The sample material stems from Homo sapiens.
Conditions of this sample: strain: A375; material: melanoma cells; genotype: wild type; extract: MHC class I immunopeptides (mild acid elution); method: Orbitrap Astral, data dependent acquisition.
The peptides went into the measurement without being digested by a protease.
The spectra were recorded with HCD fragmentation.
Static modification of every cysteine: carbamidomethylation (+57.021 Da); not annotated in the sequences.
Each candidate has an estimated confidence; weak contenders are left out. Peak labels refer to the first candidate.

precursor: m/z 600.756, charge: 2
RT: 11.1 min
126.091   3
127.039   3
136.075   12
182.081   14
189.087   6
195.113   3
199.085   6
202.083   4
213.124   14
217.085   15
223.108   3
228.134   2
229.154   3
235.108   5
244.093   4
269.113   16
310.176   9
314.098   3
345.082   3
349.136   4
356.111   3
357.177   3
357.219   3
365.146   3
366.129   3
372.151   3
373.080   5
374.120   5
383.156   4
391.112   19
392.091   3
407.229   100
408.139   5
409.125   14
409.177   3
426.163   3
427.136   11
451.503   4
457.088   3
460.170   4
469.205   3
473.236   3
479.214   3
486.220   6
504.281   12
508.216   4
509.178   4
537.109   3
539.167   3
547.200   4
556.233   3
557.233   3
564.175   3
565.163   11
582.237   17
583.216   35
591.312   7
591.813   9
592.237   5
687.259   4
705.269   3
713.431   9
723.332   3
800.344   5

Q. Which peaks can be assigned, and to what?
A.
* 182.08 = y1
* 269.11 = y2
* 383.16 = y3
* 460.17 = b4
* 547.20 = b5
* 705.27 = b7
* 365.15 = y3-18
* 366.13 = y3-17
* 479.21 = y4-17
* 723.33 = y7-18
* 314.10 = b3-18
* 687.26 = b7-18
* 800.34 = b8-18
* 189.09 = a2
* 592.24 = p-17(2+)
* 136.08 = Y immonium

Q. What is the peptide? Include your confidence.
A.
  DTDQSGTINSY	99%

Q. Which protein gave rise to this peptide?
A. Calpain-3 (CAPN3, P20807), residues 735 to 745.